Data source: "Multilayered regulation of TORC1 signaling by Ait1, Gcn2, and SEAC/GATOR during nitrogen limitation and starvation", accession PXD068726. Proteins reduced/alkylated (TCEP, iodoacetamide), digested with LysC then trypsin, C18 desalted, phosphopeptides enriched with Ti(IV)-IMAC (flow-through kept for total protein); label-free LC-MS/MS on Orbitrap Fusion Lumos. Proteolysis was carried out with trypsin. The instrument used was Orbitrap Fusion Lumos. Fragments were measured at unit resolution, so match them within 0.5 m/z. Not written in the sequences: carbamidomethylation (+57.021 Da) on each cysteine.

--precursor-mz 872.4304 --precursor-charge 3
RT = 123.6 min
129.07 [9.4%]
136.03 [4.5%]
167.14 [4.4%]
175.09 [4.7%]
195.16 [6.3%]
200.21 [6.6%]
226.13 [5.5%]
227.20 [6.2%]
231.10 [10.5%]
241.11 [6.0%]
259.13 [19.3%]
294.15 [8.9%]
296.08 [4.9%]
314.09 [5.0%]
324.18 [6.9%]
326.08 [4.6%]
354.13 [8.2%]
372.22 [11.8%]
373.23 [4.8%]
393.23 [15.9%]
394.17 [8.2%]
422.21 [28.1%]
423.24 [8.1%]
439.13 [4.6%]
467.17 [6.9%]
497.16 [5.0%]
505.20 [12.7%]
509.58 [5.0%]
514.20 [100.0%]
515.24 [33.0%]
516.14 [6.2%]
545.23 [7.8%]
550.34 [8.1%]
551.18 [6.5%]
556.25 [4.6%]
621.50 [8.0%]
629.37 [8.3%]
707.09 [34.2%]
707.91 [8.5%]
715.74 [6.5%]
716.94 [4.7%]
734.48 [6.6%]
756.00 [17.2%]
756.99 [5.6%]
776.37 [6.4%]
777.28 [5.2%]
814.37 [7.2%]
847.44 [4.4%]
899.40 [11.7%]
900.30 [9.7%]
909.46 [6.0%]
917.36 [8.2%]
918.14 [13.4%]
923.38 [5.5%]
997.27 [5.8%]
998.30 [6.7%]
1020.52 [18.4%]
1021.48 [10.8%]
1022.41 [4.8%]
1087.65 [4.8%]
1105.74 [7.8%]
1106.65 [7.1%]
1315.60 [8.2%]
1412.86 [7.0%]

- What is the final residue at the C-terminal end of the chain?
  Arginine, i.e. R.

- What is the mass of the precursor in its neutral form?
  With 1.00728 as the proton mass, (m/z − 1.00728) × 3 = 2614.269 Da.

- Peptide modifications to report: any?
  Yes. Modification entry: phosphorylation on S14.

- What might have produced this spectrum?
  1) EELLAKPPVQPPES(+79.97)PFFDPQNR (99%)

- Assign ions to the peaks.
  y1 175.09 | a2 231.10 | b2-H2O 241.11 | b2 259.13 | b3-H2O 354.13 | b3 372.22 | y4 514.20 | y4 iso1 515.24 | y9-H3PO4(2+) 545.23 | b5 556.25 | y5 629.37 | y12-H3PO4(2+) or y11(2+) 707.09 | y12(2+) 756.00 | y6 776.37 | y15(2+) 918.14 | y7 923.38 | y8 1020.52 | y8 iso1 1021.48 | b10-H2O 1087.65 | b10 1105.74 | y11-H3PO4 1315.60

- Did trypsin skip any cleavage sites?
  Zero.